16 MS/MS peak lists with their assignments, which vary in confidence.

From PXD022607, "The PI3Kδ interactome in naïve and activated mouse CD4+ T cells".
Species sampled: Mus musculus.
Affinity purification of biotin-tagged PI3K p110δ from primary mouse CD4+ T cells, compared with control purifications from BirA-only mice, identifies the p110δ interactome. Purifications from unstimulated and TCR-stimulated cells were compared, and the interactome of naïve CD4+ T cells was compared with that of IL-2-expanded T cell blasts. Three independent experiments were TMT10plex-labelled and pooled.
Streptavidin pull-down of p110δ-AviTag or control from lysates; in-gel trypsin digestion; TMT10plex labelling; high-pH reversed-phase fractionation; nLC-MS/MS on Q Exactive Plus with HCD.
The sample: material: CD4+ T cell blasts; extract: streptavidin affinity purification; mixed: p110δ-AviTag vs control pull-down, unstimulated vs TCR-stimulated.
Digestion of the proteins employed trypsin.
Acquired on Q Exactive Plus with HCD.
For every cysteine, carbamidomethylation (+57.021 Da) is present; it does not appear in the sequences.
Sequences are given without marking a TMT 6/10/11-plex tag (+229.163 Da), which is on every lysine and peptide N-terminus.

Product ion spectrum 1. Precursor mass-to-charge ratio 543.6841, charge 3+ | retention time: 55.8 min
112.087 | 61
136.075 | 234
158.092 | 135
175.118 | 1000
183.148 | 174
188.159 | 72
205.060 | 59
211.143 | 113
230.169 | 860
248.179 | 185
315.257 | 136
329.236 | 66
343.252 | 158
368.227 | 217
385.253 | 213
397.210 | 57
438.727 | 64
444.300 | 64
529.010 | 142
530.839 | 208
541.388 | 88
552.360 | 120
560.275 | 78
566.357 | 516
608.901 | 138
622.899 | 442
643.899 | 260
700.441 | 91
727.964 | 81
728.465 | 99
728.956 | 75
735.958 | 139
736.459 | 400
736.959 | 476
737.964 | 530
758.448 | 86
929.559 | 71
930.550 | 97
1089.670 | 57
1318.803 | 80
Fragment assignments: 175.12 -> y1, 230.17 -> tag ion, 566.36 -> b7^2+, 622.90 -> b8^2+, 643.90 -> y10^2+, 368.23 -> y3-NH3, 385.25 -> y3, 530.84 -> b6^2+, 183.15 -> internal-IP-CO, 343.25 -> b1, 315.26 -> a1, 158.09 -> y1-NH3, 211.14 -> internal-IP, 728.47 -> b10^2+ M+1, 727.96 -> b10^2+, 444.30 -> b2, 112.09 -> imm(R-NH3)
Suggested sequence: LTTTGKAIPIR - firm, 99%
Error: -5.3 ppm; Bonds covered: 6 of 10

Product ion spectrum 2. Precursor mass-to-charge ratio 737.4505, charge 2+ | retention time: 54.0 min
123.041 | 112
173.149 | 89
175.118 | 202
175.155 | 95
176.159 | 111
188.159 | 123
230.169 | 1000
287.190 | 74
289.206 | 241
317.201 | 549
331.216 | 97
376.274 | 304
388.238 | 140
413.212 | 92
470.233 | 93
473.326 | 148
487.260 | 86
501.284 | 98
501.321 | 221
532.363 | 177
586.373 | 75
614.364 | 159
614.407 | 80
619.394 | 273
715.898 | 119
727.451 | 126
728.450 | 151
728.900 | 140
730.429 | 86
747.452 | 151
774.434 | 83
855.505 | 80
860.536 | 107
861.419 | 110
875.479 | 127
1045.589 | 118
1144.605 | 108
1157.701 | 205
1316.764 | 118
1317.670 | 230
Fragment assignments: 230.17 -> tag ion, 317.20 -> b1, 376.27 -> y1, 619.39 -> y4, 289.21 -> a1, 1157.70 -> y9, 532.36 -> y3, 614.36 -> b4, 728.45 -> precursor-H2O^2+, 747.45 -> y5, 727.45 -> b5, 860.54 -> y6, 501.28 -> b3, 730.43 -> y5-NH3, 855.51 -> b6, 586.37 -> a4
Suggested sequence: SPSLLQSGVK - firm, 99%
Error: -7.0 ppm; Bonds covered: 7 of 9

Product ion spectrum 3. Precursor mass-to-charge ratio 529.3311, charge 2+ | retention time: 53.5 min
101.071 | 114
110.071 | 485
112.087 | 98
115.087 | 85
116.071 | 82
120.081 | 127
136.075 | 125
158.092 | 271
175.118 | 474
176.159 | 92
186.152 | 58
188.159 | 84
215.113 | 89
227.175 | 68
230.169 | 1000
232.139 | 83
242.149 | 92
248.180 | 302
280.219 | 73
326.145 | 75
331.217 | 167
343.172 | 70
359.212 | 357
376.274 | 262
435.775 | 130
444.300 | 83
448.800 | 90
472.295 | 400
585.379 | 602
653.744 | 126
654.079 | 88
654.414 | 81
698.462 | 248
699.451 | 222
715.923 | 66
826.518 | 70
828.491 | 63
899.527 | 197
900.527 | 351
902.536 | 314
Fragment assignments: 230.17 -> tag ion, 585.38 -> b3, 175.12 -> y1, 472.30 -> b2, 359.21 -> b1, 158.09 -> y1-NH3, 698.46 -> b4, 699.45 -> y6, 331.22 -> a1, 101.07 -> imm(Q), 112.09 -> imm(R-NH3), 215.11 -> y2-NH3, 232.14 -> y2, 444.30 -> a2, 826.52 -> b5, 343.17 -> y3-NH3
Suggested sequence: EILLQGR - firm, 99%
Error: -1.7 ppm; Bonds covered: 6 of 6

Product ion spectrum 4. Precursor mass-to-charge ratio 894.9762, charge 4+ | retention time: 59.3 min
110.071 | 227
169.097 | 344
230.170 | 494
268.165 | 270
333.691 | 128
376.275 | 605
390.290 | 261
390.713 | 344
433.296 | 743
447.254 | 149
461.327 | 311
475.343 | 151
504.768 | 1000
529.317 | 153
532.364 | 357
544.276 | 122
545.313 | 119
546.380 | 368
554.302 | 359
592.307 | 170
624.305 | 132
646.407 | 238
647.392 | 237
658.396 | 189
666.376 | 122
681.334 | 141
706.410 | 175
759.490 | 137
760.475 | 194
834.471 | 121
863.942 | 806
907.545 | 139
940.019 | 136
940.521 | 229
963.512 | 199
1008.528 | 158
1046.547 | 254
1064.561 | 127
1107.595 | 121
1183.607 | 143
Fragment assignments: 433.30 -> y2, 376.28 -> y1, 230.17 -> tag ion, 546.38 -> y3, 940.52 -> b15^2+ M+1, 658.40 -> b4, 940.02 -> b15^2+, 545.31 -> b3
Suggested sequence: DVTLPLEAERPLVTDM[Oxidation]TPSLETEM[Oxidation]TLGK - tentative, 60%

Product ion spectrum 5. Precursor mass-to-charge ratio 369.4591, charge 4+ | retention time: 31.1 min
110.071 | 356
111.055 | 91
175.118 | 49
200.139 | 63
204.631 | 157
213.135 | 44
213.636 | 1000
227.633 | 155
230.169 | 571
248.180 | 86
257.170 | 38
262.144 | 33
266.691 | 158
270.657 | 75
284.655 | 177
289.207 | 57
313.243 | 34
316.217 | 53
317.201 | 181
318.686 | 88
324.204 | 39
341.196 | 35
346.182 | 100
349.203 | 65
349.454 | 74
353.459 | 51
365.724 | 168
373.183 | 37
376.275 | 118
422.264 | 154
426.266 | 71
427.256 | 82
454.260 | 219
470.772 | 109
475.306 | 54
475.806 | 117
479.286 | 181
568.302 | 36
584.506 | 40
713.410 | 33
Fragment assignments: 230.17 -> tag ion, 110.07 -> imm(H), 454.26 -> b2, 317.20 -> b1, 284.66 -> b3^2+, 266.69 -> y2^2+, 227.63 -> b2^2+, 376.28 -> y1, 426.27 -> a2, 289.21 -> a1, 353.46 -> precursor-CH4SO^4+, 324.20 -> y3^2+, 568.30 -> b3, 341.20 -> b4^2+
Suggested sequence: SHNLM[Oxidation]DRK - firm, 99%
Error: -3.7 ppm; Bonds covered: 7 of 7

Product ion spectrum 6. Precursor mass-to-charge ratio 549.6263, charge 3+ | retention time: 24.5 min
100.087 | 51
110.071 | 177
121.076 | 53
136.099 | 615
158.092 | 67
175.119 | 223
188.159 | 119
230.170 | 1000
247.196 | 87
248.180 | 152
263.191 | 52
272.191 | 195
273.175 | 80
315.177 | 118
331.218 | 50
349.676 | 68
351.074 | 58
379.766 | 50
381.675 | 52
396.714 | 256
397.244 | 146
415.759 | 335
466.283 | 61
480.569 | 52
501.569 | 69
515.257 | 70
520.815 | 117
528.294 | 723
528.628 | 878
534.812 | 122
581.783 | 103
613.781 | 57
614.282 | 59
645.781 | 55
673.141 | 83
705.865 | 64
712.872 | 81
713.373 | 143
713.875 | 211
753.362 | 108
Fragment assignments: 230.17 -> tag ion, 528.63 -> precursor-CH4SO^3+ M+1, 528.29 -> precursor-CH4SO^3+, 415.76 -> b3^2+, 175.12 -> y1, 110.07 -> imm(H), 534.81 -> b5^2+, 315.18 -> y3-CH4SO, 753.36 -> y7-CH4SO, 515.26 -> y5-CH4SO, 158.09 -> y1-NH3, 466.28 -> b4^2+
Suggested sequence: QKDTHAEGM[Oxidation]R - good, 90%
Error: -2.5 ppm; Bonds covered: 4 of 9

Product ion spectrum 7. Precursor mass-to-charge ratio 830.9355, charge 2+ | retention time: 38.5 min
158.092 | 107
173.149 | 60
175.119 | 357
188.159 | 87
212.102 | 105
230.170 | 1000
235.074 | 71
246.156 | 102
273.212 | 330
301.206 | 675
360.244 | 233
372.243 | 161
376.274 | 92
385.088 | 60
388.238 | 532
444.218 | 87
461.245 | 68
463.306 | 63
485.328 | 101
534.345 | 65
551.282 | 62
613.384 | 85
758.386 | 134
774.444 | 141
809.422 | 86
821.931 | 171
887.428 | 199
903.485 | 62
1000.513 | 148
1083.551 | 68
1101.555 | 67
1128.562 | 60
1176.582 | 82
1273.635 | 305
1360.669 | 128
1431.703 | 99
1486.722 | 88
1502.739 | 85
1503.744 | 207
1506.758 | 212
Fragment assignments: 230.17 -> tag ion, 301.21 -> b1, 388.24 -> b2, 175.12 -> y1, 273.21 -> a1, 1273.64 -> y12, 360.24 -> a2, 887.43 -> b7, 821.93 -> precursor-H2O^2+, 1000.51 -> b8, 774.44 -> y7, 758.39 -> b6, 1360.67 -> y13, 158.09 -> y1-NH3, 246.16 -> y2, 444.22 -> y4-NH3, 1176.58 -> y11, 461.25 -> y4, 1083.55 -> b9-H2O, 1101.56 -> b9, 903.49 -> y8, 551.28 -> y10-H2O^2+
Suggested sequence: ASPGSEELTVTNAR - firm, 99%
Error: -4.0 ppm; Bonds covered: 10 of 13

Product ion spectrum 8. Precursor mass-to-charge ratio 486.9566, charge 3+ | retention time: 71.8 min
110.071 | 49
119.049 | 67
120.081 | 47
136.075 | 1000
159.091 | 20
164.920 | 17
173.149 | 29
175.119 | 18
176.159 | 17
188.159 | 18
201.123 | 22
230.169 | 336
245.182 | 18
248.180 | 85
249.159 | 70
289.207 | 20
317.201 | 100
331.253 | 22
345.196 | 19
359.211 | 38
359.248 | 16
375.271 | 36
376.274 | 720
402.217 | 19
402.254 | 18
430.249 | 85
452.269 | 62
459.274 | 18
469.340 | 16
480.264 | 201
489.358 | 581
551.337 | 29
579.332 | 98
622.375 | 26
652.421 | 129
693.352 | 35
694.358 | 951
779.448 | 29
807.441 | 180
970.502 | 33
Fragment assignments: 136.08 -> imm(Y), 694.36 -> b4, 376.27 -> y1, 489.36 -> y2, 230.17 -> tag ion, 480.26 -> b2, 807.44 -> b5, 652.42 -> y3, 317.20 -> b1, 579.33 -> b3, 452.27 -> a2, 970.50 -> b6, 779.45 -> a5, 551.34 -> a3, 289.21 -> a1, 245.18 -> y2^2+, 359.25 -> y1-NH3
Suggested sequence: SYVDLYLK - firm, 99%
Error: -3.8 ppm; Bonds covered: 7 of 7

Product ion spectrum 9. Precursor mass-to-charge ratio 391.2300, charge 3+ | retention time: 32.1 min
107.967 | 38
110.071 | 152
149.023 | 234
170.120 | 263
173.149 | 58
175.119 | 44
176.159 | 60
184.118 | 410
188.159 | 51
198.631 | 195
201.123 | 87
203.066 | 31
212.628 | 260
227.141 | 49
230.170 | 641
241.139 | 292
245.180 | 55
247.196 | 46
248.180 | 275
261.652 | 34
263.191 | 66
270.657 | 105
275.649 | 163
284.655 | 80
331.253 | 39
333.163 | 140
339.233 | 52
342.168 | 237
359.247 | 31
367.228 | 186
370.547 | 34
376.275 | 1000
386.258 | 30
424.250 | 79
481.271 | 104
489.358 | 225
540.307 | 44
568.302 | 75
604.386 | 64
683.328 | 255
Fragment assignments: 376.28 -> y1, 230.17 -> tag ion, 184.12 -> b1^2+, 241.14 -> b3^2+, 212.63 -> b2^2+, 683.33 -> b5, 342.17 -> b5^2+, 489.36 -> y2, 367.23 -> b1, 275.65 -> b4-H2O^2+, 110.07 -> imm(H), 333.16 -> b5-H2O^2+, 481.27 -> b3, 284.66 -> b4^2+, 424.25 -> b2, 568.30 -> b4, 604.39 -> y3, 245.18 -> y2^2+, 339.23 -> a1, 540.31 -> a4, 359.25 -> y1-NH3, 203.07 -> internal-SD
Suggested sequence: HGGSDIK - firm, 99%
Error: -6.9 ppm; Bonds covered: 6 of 6

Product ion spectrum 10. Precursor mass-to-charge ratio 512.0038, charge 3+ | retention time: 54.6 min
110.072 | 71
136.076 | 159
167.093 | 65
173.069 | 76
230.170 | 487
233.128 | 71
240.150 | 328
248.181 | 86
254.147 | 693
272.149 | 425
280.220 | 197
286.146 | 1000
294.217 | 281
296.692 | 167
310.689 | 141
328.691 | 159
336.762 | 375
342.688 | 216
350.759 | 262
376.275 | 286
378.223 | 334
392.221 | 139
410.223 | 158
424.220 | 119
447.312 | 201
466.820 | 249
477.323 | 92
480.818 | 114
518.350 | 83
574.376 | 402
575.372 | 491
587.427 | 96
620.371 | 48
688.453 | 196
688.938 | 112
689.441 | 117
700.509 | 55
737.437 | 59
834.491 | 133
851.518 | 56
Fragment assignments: 230.17 -> tag ion, 574.38 -> y3, 376.28 -> y1, 294.22 -> b1^2+, 350.76 -> b2^2+, 136.08 -> imm(Y), 834.49 -> y5, 480.82 -> b4^2+, 587.43 -> b1, 477.32 -> y2, 737.44 -> y4, 700.51 -> b2
Suggested sequence: KIPYPTK - firm, 99%
Error: -0.2 ppm; Bonds covered: 6 of 6

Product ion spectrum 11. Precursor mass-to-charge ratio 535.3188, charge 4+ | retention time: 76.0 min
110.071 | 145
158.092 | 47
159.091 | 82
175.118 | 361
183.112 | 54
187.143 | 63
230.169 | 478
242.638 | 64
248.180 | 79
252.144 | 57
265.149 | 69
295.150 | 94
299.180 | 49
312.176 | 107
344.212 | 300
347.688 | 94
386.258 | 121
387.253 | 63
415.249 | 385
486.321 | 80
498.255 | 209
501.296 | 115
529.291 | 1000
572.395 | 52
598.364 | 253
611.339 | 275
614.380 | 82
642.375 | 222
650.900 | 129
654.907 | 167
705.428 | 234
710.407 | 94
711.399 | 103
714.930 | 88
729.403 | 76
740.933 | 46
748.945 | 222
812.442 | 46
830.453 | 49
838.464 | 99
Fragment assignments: 529.29 -> b3, 230.17 -> tag ion, 415.25 -> b2, 175.12 -> y1, 344.21 -> b1, 611.34 -> y4, 598.36 -> y7^2+, 705.43 -> y9^2+, 748.95 -> y10^2+, 642.38 -> b4, 498.26 -> y3, 654.91 -> y8^2+, 110.07 -> imm(H), 650.90 -> b8^2+, 501.30 -> a3, 312.18 -> y2, 711.40 -> b5-H2O, 838.46 -> y6, 710.41 -> y5, 295.15 -> y2-NH3, 714.93 -> b9^2+, 614.38 -> a4, 159.09 -> imm(W), 486.32 -> internal-KQ, 729.40 -> b5, 387.25 -> a2, 572.40 -> internal-TIK, 830.45 -> b6, 158.09 -> y1-NH3, 812.44 -> b6-H2O
Suggested sequence: NANLSTIKQVLWHR - firm, 99%
Error: -3.0 ppm; Bonds covered: 13 of 13

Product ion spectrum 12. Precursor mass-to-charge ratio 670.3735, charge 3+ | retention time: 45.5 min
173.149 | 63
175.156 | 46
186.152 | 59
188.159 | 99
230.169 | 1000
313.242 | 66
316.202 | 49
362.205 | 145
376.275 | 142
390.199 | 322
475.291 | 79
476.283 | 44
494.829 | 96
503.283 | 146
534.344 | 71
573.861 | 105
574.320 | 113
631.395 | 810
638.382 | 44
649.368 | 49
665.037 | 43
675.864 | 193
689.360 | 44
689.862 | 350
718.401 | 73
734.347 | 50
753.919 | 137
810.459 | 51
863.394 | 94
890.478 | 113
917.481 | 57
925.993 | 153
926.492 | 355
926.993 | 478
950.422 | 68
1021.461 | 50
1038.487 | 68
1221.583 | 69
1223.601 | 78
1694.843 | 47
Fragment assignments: 230.17 -> tag ion, 631.40 -> y4, 689.86 -> b8^2+, 390.20 -> b1, 503.28 -> b2, 362.21 -> a1, 376.28 -> y1, 753.92 -> y10^2+, 574.32 -> b3, 573.86 -> y7^2+, 494.83 -> y5^2+, 863.39 -> b5, 475.29 -> a2, 718.40 -> y9^2+, 534.34 -> y3, 950.42 -> b6, 810.46 -> y11^2+, 1021.46 -> b7, 734.35 -> b4, 316.20 -> y4^2+, 638.38 -> y8^2+
Suggested sequence: CIACESAKPGTK - firm, 99%
Error: -3.3 ppm; Bonds covered: 10 of 11

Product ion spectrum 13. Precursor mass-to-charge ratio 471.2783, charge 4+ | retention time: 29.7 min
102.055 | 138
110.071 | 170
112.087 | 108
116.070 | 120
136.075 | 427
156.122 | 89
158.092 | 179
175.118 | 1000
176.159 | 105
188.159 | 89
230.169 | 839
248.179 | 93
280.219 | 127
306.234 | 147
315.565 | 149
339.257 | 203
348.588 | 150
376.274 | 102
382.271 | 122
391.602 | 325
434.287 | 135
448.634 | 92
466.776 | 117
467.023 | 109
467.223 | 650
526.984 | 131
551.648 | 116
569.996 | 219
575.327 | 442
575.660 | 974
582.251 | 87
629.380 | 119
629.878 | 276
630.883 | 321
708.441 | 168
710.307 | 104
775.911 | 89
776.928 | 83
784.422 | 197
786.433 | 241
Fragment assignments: 175.12 -> y1, 230.17 -> tag ion, 467.22 -> y3, 136.08 -> imm(Y), 391.60 -> b4^3+, 570.00 -> b8^3+, 158.09 -> y1-NH3, 708.44 -> b6^2+, 348.59 -> b3^3+, 315.57 -> b2^3+, 102.06 -> imm(E), 434.29 -> b5^3+, 526.98 -> b7^3+, 466.78 -> precursor-H2O^4+, 467.02 -> precursor-NH3^4+, 112.09 -> imm(R-NH3), 710.31 -> y5, 582.25 -> y4
Suggested sequence: KKVEQDYER - firm, 99%
Error: -4.6 ppm; Bonds covered: 7 of 8

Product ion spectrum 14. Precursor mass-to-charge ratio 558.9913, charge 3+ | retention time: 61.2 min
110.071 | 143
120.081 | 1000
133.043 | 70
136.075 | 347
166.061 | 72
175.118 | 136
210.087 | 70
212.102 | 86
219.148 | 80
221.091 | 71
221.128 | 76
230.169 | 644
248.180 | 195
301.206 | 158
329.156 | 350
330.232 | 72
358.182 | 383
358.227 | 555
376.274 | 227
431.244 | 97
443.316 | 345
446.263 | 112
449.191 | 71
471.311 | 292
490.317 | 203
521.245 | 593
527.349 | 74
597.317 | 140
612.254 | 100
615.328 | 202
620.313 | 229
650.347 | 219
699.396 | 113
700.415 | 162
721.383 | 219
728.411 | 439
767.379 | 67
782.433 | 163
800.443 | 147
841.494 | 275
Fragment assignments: 230.17 -> tag ion, 728.41 -> b5, 841.49 -> b6, 376.27 -> y1, 650.35 -> y3, 721.38 -> y4, 490.32 -> y2, 615.33 -> b4, 700.42 -> a5, 597.32 -> b4-H2O, 431.24 -> b2, 133.04 -> imm(C(cam))
Suggested sequence: NSPSLLIACNK - firm, 99%
Error: -1.2 ppm; Bonds covered: 8 of 10

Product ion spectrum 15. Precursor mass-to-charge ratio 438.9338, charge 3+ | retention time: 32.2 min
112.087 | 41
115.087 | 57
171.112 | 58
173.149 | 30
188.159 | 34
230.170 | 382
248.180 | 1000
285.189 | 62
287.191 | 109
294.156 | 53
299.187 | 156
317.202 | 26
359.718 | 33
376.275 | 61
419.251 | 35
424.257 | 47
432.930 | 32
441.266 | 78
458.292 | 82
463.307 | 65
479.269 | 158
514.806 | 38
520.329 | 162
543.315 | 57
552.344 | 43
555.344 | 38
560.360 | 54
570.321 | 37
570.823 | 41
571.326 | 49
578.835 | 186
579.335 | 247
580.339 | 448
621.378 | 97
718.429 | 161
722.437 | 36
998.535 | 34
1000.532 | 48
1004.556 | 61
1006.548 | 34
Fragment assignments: 580.34 -> b4-NH3, 230.17 -> tag ion, 520.33 -> y3, 718.43 -> y5, 299.19 -> b4^2+, 287.19 -> b1, 621.38 -> y4, 441.27 -> b3, 463.31 -> y2, 376.28 -> y1, 112.09 -> imm(R-NH3), 514.81 -> y8^2+, 359.72 -> y5^2+, 432.93 -> precursor-H2O^3+
Suggested sequence: GPGRPTGSK - firm, 99%
Error: -1.9 ppm; Bonds covered: 7 of 8

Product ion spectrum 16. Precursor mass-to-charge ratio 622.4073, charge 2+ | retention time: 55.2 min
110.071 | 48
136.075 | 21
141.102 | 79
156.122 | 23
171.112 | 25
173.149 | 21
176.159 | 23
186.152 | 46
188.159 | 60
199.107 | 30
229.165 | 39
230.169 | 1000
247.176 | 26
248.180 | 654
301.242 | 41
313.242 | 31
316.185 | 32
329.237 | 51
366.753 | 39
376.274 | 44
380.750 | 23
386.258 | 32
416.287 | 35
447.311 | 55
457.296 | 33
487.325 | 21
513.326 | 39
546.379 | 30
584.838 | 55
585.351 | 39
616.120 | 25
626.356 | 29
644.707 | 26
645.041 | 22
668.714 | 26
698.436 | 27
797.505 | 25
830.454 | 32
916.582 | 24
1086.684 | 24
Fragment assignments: 230.17 -> tag ion, 447.31 -> y2, 329.24 -> b1, 376.27 -> y1, 301.24 -> a1, 585.35 -> b3, 457.30 -> b2, 546.38 -> y3, 698.44 -> b4, 797.51 -> b5
Suggested sequence: VQQLVAK - good, 90%
Error: -5.2 ppm; Bonds covered: 6 of 6